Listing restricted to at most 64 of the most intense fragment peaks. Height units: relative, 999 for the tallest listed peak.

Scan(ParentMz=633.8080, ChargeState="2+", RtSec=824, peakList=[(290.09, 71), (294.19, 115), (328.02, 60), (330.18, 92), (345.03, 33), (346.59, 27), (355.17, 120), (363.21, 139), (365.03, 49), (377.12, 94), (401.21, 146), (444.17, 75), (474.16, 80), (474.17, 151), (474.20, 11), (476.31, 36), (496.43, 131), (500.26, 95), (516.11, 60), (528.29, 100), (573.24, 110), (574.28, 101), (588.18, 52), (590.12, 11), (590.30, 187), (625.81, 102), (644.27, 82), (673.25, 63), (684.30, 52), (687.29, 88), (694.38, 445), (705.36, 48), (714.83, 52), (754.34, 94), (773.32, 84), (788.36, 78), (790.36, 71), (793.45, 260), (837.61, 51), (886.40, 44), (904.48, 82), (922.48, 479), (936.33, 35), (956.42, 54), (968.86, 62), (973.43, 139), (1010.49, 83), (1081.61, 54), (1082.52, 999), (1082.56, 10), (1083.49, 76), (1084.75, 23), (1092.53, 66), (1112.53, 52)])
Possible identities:
1. SPC[+57.0215]EVAEISFK [0.99]
Formula: C55H87N13O19S; Monoisotopic mass: 1265.5962 Da; Precursor mass error: +4.1 ppm; Bonds covered: 9 of 10; Residues the ladder does not order: F10-K11
Matched peaks:
y9: 1082.52
y8: 922.48
y6: 694.38
y7: 793.45
y10²⁺: 590.30
internal-AEIS: 401.21
b9: 973.43
y3-H2O: 363.21
b5: 573.24
b7: 773.32
b6: 644.27
y8-H2O: 904.48
b4: 474.16
b8: 886.40

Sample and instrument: Sample details: organism: Vibrio parahaemolyticus; strain: RIMD2210633. Proteins were proteolysed with trypsin.